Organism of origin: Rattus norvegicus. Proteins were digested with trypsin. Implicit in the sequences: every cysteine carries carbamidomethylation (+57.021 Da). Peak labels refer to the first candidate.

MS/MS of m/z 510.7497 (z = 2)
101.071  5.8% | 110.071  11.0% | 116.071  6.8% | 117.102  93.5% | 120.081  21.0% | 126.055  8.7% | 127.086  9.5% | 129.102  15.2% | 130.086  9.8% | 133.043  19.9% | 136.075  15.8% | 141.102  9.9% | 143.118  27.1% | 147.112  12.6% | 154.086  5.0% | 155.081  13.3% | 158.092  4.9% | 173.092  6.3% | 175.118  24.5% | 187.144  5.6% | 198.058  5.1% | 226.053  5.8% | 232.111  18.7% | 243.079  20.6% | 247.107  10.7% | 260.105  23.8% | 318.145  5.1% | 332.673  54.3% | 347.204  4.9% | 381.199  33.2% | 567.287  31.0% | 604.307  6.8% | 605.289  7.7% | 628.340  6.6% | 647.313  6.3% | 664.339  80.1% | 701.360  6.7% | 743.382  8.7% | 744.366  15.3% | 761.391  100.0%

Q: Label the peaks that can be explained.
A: [(175.118, "y1"), (347.204, "y3"), (567.287, "y5"), (664.339, "y6"), (332.673, "y6(2+)"), (761.391, "y7"), (381.199, "y7(2+)"), (260.105, "b2"), (158.092, "y1-NH3"), (647.313, "y6-NH3"), (743.382, "y7-H2O"), (744.366, "y7-NH3"), (232.111, "a2"), (127.086, "internal PG-CO"), (155.081, "internal PG"), (173.092, "internal TA"), (318.145, "internal PGY"), (133.043, "imm(C(cam))"), (136.075, "imm(Y)")]

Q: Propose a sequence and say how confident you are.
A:
  VCPPGYTAR [0.99]

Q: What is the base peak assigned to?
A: m/z 761.391: y7, the last 7 residues (PPGYTAR), charge 1+.